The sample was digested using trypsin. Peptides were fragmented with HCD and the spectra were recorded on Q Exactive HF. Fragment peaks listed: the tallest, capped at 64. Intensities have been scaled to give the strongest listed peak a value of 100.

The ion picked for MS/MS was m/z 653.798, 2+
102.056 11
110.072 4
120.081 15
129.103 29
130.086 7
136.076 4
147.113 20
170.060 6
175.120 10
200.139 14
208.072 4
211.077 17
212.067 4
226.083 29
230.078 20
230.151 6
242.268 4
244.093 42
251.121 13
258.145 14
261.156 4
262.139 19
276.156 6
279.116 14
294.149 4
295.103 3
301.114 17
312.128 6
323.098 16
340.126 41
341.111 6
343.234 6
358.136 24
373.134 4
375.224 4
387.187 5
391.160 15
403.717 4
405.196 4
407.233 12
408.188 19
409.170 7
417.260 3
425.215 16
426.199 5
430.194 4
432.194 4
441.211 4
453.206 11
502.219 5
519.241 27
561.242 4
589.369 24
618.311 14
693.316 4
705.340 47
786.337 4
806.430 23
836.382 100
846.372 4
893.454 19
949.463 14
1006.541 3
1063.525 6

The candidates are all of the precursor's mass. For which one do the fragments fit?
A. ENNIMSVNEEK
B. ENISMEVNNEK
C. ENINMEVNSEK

The peptide is ENNIMSVNEEK (A).

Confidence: 99%
Explained peaks:
102.06 → a1
129.10 → y1-18
130.09 → y1-17
147.11 → y1
226.08 → b2-18
244.09 → b2
258.15 → y2-18
276.16 → y2
340.13 → b3-18
341.11 → b3-17
358.14 → b3
373.13 → internal NEE
387.19 → y3-18
405.20 → y3
430.19 → internal SVNE
432.19 → internal MSVN
453.21 → b4-18
502.22 → y4-17
519.24 → y4
618.31 → y5
705.34 → y6
836.38 → y7
949.46 → y8